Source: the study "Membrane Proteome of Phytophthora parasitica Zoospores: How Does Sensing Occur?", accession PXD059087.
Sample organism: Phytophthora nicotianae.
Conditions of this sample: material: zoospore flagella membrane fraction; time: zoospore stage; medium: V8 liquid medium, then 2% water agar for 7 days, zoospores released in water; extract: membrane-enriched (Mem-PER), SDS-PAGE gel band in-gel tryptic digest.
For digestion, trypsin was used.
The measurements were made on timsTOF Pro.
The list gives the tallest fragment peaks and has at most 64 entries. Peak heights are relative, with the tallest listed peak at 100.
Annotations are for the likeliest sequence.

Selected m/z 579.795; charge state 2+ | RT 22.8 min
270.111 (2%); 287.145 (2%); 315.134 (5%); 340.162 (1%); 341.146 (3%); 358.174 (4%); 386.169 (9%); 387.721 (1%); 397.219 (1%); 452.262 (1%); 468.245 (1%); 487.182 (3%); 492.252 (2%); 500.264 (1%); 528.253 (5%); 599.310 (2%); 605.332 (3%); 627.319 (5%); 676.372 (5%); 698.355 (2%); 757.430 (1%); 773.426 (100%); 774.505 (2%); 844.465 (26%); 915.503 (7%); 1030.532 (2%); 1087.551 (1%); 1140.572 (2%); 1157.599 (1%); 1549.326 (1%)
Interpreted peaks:
ion	m/z
y4	492.25
y5 +L	605.33
y6 +A	676.37
y7 +P	773.43
y8 +A	844.47
y9 +A	915.50
y10 +D	1030.53
y11 +G	1087.55
b4	315.13
b5 +A	386.17
a5	358.17
PALDM internal	528.25
PALDMV internal	627.32
Peptide matches:
1) AGDAAPALDMVK, probability 99%
Modified residues: none; Formula: C49H83N13O17S; Calculated monoisotopic mass: 1157.5751 Da; Matched intensity: 86%; From protein: Elongin-C (AM587_10006653, W2IR84); Precursor neutral mass: 1157.575 Da; Termini: one end was not made by the enzyme